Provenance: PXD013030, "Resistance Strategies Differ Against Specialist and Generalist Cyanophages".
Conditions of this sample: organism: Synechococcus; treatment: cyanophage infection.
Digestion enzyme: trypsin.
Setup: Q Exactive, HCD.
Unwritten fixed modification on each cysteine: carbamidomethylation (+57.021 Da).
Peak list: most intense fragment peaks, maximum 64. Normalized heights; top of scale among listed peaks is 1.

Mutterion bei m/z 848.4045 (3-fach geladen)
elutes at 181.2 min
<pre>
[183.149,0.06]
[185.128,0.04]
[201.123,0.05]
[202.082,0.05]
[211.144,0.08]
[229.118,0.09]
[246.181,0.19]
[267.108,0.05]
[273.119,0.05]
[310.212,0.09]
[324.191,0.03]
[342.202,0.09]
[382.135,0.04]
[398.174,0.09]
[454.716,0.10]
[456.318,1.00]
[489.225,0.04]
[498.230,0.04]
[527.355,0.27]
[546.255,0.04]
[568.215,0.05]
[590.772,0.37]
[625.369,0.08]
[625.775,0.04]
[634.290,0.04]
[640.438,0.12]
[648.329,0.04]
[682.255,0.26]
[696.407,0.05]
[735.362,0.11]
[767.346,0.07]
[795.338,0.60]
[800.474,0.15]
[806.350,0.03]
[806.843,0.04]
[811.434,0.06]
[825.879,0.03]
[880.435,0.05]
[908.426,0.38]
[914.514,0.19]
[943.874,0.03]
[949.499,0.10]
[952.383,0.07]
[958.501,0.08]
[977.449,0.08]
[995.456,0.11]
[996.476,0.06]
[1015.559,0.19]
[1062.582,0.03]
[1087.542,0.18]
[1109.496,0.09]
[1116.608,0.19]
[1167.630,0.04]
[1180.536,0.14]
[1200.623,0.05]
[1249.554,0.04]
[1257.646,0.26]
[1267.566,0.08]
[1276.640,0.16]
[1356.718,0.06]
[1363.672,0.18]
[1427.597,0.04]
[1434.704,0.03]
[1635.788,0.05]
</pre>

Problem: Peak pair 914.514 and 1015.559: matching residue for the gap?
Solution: The gap comes to 101.045. The residue that fits is threonine (T), residue mass 101.048.

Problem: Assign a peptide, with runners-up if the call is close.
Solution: HEDWNILSNASCTTNCLAPIVK
Confidence: 99%

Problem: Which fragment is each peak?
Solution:
246.18  y2
456.32  y4
527.36  y5
640.44  y6
800.47  y7
914.51  y8
1015.56  y9
1116.61  y10
1276.64  y11
1363.67  y12
1434.70  y13
1635.79  y15
267.11  b2
382.14  b3
568.22  b4
682.26  b5
795.34  b6
398.17  b6^2
908.43  b7
454.72  b7^2
995.46  b8
498.23  b8^2
1109.50  b9
1180.54  b10
590.77  b10^2
1267.57  b11
634.29  b11^2
1427.60  b12
952.38  b16^2
977.45  b8-H2O
489.23  b8-H2O^2
1249.55  b11-H2O
625.78  b11-NH3^2
806.35  b14-H2O^2
806.84  b14-NH3^2
943.87  b16-NH3^2
767.35  a6
880.44  a7
183.15  internal-PI-CO
185.13  internal-LA
201.12  internal-LS
202.08  internal-SN
211.14  internal-PI
273.12  internal-SNA
310.21  internal-PIV

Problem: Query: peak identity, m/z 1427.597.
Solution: m/z 1427.597 represents b12, namely the first 12 residues (HEDWNILSNASC), charge 1+.